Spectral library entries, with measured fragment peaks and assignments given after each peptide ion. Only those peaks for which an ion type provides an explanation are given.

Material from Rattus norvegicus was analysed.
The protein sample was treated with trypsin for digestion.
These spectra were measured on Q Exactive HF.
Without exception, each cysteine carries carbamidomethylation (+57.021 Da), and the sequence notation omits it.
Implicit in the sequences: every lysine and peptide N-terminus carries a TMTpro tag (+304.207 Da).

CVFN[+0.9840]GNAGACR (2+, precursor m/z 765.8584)
112.087 1 immonium R-NH3
158.092 2 y1-NH3+
175.119 7 y1+
305.214 3 intact tag
318.123 6 y2-NH3+
335.149 1 y2+
389.160 1 y3-NH3+
437.250 3 a1+
446.181 2 y4-NH3+
463.208 2 y4+
465.245 10 b1+
517.219 1 y5-NH3+
534.245 3 y5+
536.318 3 a2+
564.313 7 b2+
631.262 2 y6-NH3+
648.289 1 y6+
683.387 2 a3+
688.283 3 y7-NH3+
705.309 100 y7+
711.382 7 b3+
756.852 1 p-H2O++
803.310 4 y8-NH3+
820.336 19 y8+
826.408 14 b4+
883.430 2 b5+
950.377 1 y9-NH3+
967.404 9 y9+
997.472 3 b6+
1066.472 6 y10+
1068.509 4 b7+
1125.531 2 b8+
1196.568 2 b9+
1530.710 72 p+
Est. probability: 0.99

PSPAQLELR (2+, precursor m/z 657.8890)
158.092 2 y1-NH3+
175.119 12 y1+
271.176 2 y2-NH3+
288.203 15 y2+
305.214 7 intact tag
417.245 1 y3+
461.304 2 a2+
471.288 1 b2-H2O+
489.299 8 b2+
530.330 1 y4+
729.424 1 y6+
757.453 1 a5+
785.448 13 b5+
809.451 2 y7-NH3+
826.478 10 y7+
898.531 4 b6+
913.509 4 y8+
1027.574 9 b7+
1314.769 100 p+
Est. probability: 0.99

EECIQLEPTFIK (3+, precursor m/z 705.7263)
120.081 95 immonium F
305.214 32 intact tag
434.257 10 b1+
451.320 100 y1+
563.300 17 b2+
564.404 32 y2+
711.473 24 y3+
723.330 73 b3+
808.418 13 a4+
812.522 12 y4+
836.414 38 b4+
909.573 46 y5+
964.473 42 b5+
1077.558 13 b6+
1206.599 14 b7+
Est. probability: 0.99